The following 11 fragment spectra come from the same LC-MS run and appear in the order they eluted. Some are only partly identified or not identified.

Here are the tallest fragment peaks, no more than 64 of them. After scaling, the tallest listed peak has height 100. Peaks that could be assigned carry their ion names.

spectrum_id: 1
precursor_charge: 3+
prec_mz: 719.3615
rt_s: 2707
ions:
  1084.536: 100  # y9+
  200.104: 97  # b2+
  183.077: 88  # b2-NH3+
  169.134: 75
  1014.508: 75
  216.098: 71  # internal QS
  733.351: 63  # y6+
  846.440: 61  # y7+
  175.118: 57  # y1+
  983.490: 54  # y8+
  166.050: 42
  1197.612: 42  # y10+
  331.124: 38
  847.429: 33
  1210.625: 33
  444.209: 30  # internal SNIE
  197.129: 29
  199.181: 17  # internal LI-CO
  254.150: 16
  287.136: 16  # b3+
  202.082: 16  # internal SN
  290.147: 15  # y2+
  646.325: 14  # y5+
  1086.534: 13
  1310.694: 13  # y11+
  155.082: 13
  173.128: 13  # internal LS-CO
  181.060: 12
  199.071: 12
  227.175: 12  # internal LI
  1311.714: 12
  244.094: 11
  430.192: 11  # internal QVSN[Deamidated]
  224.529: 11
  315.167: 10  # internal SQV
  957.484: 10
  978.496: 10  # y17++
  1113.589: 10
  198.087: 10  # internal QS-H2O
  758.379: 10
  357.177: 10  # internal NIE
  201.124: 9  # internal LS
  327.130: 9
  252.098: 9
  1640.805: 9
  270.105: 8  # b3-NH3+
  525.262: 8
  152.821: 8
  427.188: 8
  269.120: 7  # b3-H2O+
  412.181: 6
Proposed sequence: AQSQVSN[Deamidated]ELITHLSNIEDR with an M+1 precursor
Certainty: tentative, 60%
Could also be: AQSQ[Deamidated]VSNELITHLSNIEDR with an M+1 precursor (speculative, 20%); AQSQVSNELITHLSNIEDR with an M+2 precursor (speculative, 5%)
A deamidated peptide is hard to tell from a heavier isotope of the unmodified one.
From protein: Transcription factor (SMACR_08303, A0A8S8ZNS9)

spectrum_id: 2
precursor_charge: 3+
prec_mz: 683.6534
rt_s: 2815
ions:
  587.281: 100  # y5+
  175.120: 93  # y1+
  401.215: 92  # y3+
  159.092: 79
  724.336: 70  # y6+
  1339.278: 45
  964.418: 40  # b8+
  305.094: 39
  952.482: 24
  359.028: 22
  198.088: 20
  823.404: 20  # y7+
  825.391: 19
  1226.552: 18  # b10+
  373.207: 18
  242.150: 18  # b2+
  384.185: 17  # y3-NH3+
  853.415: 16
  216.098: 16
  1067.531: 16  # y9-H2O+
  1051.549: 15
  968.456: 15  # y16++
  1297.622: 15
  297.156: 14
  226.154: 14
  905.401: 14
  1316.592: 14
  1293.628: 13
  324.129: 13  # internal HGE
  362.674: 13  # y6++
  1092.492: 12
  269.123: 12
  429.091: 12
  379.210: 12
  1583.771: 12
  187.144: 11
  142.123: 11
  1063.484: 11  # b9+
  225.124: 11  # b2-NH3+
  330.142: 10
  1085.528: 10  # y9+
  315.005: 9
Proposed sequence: IQDELDLDVYVHGEPER plus a sodium ion in place of a proton (+21.982 Da), site not determined
Certainty: good, 90%
From protein: 5-methyltetrahydropteroyltriglutamate--homocysteine S-methyltransferase (SMACR_05345, A0A8S8ZWH3)

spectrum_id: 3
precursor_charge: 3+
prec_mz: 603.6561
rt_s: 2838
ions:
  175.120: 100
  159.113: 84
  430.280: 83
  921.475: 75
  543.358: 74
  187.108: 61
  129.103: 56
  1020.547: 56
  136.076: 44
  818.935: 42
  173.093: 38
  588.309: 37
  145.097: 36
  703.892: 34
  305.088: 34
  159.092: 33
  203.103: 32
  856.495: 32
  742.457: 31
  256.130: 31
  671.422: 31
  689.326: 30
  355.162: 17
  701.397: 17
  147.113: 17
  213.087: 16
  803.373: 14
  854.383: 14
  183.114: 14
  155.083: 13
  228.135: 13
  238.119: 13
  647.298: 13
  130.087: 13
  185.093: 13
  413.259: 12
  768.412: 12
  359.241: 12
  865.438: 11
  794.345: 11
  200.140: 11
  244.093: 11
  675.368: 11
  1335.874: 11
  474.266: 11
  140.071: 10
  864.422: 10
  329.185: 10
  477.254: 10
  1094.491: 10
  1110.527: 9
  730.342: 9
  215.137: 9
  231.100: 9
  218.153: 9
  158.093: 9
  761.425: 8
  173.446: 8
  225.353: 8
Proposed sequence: no confident match

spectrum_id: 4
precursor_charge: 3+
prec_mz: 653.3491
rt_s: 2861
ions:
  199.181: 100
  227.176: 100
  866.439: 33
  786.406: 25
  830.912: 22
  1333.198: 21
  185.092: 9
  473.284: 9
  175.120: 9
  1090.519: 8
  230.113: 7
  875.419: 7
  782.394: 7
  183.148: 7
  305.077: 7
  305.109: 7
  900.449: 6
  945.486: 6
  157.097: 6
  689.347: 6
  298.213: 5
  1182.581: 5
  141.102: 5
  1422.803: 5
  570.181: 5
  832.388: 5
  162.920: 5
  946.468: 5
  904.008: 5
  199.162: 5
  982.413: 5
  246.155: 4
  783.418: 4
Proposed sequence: unidentified

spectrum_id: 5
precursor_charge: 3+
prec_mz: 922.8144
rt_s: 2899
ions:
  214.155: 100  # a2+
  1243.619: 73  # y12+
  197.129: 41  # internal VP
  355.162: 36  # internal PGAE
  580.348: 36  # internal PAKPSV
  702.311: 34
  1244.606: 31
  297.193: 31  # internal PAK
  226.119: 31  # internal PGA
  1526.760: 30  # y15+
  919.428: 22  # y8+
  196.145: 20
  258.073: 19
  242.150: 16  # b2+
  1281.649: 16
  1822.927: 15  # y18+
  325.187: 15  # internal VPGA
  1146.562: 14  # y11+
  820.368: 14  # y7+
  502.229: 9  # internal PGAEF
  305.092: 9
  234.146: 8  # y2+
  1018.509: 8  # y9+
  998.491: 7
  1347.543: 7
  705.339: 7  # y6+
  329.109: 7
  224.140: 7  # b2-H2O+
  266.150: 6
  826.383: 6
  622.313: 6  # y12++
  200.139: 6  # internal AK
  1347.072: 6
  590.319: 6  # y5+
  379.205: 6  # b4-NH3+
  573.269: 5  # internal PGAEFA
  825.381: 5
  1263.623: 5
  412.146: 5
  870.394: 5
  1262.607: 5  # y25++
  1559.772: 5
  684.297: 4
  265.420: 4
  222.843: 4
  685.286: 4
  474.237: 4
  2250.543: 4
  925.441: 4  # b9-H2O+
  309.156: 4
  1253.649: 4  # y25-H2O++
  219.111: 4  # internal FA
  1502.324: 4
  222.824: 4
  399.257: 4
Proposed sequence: QIPGAEFAEPAKPSVPGAVVDDENLSK with an M+1 precursor
Certainty: good, 90%
Modified residues: none
From protein: Eukaryotic translation initiation factor 2A (SMACR_06419, A0A8S8ZIL4)

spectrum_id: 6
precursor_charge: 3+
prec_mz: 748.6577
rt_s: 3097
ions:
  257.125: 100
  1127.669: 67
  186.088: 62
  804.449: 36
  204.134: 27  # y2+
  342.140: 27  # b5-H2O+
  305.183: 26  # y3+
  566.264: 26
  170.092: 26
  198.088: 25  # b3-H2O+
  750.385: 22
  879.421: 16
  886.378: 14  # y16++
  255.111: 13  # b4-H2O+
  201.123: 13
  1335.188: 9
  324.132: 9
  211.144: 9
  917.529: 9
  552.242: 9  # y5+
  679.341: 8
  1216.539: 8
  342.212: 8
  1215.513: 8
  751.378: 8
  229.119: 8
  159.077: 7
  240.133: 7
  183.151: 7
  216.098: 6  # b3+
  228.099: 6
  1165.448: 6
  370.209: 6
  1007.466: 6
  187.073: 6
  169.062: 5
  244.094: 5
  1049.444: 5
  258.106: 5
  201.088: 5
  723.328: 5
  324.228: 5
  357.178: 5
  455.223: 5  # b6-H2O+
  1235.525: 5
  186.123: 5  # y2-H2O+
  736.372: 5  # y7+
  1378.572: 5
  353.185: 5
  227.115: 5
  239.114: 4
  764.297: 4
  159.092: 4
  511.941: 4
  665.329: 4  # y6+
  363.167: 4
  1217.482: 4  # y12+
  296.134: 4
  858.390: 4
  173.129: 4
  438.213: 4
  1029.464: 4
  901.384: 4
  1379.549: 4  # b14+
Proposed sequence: GGTGSIVEYYGEGAEALSC[Carbamidomethyl]TGK with a potassium ion in place of a proton (+37.956 Da) (unlocalised)
Certainty: tentative, 40%

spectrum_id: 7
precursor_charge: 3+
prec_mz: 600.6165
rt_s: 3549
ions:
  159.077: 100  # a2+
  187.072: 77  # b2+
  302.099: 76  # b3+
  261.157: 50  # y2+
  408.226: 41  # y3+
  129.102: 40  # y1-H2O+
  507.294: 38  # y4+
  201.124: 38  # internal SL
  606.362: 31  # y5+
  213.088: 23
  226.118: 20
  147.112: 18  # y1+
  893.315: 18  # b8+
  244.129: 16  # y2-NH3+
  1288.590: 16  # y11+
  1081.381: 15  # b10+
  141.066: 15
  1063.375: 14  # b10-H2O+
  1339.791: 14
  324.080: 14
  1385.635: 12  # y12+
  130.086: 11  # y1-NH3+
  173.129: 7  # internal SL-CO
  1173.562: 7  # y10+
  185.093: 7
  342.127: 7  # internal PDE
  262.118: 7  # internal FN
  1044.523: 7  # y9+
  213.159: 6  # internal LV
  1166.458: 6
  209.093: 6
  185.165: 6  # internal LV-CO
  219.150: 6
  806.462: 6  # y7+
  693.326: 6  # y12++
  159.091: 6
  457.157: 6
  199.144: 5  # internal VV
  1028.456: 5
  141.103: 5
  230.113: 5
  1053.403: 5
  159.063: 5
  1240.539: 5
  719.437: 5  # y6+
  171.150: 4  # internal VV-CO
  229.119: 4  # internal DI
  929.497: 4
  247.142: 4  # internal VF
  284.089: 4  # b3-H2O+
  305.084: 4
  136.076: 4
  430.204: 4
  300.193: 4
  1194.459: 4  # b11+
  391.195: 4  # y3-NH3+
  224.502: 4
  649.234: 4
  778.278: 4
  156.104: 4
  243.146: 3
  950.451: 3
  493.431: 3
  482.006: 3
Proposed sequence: DADIPDEDTSLVVFNK + a sodium ion in place of a proton (+21.982 Da) (site open)
Certainty: good, 90%
From protein: Heat shock protein Hsp88 (SMACR_01721, A0A8S8ZYJ1)

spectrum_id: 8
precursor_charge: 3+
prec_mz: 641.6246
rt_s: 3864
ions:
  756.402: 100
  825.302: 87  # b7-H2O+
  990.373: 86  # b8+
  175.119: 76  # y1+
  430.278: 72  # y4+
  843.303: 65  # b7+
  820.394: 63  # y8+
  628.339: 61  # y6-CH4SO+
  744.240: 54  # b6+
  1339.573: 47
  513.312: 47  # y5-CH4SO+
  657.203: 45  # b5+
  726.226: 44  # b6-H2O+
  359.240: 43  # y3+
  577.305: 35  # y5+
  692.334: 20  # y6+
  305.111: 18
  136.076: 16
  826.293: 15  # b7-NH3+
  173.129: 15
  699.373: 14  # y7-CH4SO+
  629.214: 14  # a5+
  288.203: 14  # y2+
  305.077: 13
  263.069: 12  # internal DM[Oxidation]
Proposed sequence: C[Carbamidomethyl]N[Ammonia-loss]DFHSVFLGADM[Oxidation]AALR
Certainty: fair, 70%

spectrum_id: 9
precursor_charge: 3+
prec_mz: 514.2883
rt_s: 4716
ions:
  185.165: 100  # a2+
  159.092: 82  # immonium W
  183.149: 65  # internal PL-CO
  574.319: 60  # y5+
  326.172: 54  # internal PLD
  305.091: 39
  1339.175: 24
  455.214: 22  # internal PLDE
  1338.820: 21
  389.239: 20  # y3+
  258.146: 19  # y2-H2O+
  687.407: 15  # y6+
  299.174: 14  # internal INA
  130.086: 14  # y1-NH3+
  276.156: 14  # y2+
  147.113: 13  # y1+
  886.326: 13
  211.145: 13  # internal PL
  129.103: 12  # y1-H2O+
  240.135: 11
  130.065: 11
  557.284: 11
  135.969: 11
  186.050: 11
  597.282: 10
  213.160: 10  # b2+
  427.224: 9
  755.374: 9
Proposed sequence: IVPLDEWINALEK with an M+1 precursor
Certainty: firm, 99%
Modified residues: none
From protein: Carrier domain-containing protein (SMACR_07671, A0A8S9A141)

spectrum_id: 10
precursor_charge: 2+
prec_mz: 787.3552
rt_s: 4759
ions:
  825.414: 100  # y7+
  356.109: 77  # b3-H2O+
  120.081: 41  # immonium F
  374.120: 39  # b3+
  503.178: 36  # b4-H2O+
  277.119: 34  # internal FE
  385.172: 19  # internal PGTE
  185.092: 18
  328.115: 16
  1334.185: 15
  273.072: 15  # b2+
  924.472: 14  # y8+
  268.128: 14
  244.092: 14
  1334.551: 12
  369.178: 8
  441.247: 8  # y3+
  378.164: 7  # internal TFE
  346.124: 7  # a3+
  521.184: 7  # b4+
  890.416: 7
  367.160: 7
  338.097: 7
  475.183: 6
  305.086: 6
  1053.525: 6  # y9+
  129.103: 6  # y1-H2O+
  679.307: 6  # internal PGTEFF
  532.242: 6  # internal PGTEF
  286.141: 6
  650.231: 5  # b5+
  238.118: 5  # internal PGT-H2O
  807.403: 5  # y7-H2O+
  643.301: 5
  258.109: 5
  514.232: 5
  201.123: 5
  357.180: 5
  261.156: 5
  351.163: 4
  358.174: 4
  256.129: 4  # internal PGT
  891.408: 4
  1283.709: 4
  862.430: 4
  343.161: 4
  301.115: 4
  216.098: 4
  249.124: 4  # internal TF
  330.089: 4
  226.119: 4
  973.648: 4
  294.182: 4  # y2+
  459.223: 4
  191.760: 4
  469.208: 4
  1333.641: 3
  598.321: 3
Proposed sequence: [Formyl]-EDTFEVPGTEFFK
Certainty: good, 90%
Modified residues: formylation on the N-terminus
From protein: Aminopeptidase (SMACR_00380, A0A8S8ZP02)

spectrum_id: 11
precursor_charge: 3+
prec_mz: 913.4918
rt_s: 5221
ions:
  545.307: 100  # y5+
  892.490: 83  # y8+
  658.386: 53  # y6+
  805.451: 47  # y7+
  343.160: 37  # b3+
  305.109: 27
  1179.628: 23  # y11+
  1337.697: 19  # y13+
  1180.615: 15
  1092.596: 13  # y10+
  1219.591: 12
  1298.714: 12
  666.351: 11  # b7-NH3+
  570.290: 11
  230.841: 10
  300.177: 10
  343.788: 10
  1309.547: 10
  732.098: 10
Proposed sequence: INDVAAVVLATGFESASSISFLPSSVR with an M+1 precursor
Certainty: good, 90%
Modified residues: none
From protein: DUF6314 domain-containing protein (SMACR_01467, A0A8S8ZS00)

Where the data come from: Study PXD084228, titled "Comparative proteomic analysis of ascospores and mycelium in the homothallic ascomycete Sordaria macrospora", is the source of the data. Material from Sordaria macrospora was analysed. Experimental condition: genotype: wild type; medium: SWG medium. enzyme=trypsin. The instrument in this experiment was Q Exactive HF; ions were fragmented by HCD.